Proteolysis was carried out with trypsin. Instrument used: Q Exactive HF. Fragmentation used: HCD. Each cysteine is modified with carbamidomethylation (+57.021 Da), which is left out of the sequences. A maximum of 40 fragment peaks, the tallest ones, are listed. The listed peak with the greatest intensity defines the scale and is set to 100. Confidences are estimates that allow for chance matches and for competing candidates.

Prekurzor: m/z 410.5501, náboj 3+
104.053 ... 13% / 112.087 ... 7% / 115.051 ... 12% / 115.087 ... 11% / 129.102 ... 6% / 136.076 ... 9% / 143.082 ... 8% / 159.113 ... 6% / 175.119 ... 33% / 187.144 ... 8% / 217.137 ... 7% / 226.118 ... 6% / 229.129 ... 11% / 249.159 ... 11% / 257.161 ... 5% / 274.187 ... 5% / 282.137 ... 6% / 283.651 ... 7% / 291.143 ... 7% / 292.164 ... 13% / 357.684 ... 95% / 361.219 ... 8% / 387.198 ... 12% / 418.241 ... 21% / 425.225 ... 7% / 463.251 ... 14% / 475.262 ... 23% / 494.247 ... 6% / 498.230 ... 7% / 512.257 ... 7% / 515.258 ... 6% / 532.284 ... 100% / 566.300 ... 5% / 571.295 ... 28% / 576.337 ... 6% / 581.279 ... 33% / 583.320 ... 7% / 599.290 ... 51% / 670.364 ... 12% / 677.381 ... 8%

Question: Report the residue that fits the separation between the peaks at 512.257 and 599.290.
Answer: Gap 87.033: serine (S), residue mass 87.032.

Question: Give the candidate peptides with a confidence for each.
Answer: RPGGGSSVGGGSVR (0.99)

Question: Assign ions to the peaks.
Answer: R-NH3 immonium = 112.087, int. GG = 115.051, y1 = 175.119, y5-H2O++ = 229.129, y2-NH3 = 257.161, y2 = 274.187, b7-H2O++ = 291.143, y3 = 361.219, y4 = 418.241, b5 = 425.225, y5 = 475.262, b6-H2O = 494.247, b6 = 512.257, y6-NH3 = 515.258, y6 = 532.284, a7 = 571.295, b7-H2O = 581.279, b7 = 599.290

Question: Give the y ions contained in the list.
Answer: y1, y2, y3, y4, y5 and y6.